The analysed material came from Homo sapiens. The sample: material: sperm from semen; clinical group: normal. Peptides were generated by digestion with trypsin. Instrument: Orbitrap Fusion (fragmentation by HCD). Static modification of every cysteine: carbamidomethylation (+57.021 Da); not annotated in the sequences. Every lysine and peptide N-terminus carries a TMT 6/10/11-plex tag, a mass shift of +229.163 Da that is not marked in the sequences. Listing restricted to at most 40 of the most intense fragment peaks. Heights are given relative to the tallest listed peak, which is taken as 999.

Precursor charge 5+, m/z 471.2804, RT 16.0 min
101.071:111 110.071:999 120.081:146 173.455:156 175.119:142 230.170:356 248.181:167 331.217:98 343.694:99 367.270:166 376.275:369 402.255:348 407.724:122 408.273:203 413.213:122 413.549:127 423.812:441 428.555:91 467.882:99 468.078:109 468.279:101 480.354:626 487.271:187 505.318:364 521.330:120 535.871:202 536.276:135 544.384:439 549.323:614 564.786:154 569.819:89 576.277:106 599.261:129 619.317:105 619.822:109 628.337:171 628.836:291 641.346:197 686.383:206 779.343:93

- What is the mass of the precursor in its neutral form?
  It comes to 2351.366 Da, via (m/z − 1.00728) × 5.

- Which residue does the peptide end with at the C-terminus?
  K = lysine.

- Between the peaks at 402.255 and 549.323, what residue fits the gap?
  Difference 147.068, in line with phenylalanine (F) (residue mass 147.068).

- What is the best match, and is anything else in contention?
  1. TAFHQEQGHQLLKK - near certain, 99%

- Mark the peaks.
  101.071: imm(Q), 110.071: imm(H), 120.081: imm(F), 230.170: whole tag, 331.217: b1, 343.694: b4++, 367.270: y2++, 376.275: y1, 402.255: b2, 407.724: b5++, 423.812: y3++, 480.354: y4++, 521.330: a3, 535.871: y5-NH3++, 536.276: b7++, 544.384: y5++, 549.323: b3, 564.786: b8++, 686.383: b4

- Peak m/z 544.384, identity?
  You are looking at y5++ at m/z 544.384, which corresponds to the last 5 residues (QLLKK), charge 2+.